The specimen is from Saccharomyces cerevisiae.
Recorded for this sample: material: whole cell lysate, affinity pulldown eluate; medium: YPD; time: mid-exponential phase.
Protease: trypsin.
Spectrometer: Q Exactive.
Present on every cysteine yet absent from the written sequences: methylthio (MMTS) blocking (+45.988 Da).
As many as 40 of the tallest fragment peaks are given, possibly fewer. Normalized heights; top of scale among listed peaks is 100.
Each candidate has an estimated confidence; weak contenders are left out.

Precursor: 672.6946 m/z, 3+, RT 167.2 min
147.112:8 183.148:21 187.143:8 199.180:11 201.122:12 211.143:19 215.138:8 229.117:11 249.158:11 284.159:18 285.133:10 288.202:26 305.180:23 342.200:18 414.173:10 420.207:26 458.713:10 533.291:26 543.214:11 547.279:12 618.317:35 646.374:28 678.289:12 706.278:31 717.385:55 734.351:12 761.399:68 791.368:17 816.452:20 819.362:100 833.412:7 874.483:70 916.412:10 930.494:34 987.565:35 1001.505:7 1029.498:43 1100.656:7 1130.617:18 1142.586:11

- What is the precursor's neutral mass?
  The neutral mass is 2015.062 Da, from (m/z − 1.00728) × 3.

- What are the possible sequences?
  FHEEYLPLIIDIIDSAK (confidence 0.99)

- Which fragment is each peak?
  819.362 (b6), 874.483 (y8), 761.399 (y7), 1029.498 (b8), 987.565 (y9), 706.278 (b5), 646.374 (y6), 533.291 (y5), 420.207 (y4), 305.180 (y3), 183.148 (internal LP-CO), 211.143 (internal LP), 342.200 (internal IID), 791.368 (a6), 678.289 (a5), 201.122 (y2-NH3), 543.214 (b4), 229.117 (internal ID), 1142.586 (b9), 458.713 (b7²⁺), 916.412 (b7), 414.173 (b3), 285.133 (b2), 147.112 (y1), 1001.505 (a8), 1100.656 (y10)

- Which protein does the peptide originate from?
  Importin subunit beta-4 (KAP123, P40069), residues 435 to 451.

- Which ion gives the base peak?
  The peak at m/z 819.362 is the ion b6, which here means the first 6 residues (FHEEYL), charge 1+.

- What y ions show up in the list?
  y1, y3, y4, y5, y6, y7, y8, y9 and y10.

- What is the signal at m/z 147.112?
  You are looking at y1 at m/z 147.112, which corresponds to the last residue (K), charge 1+.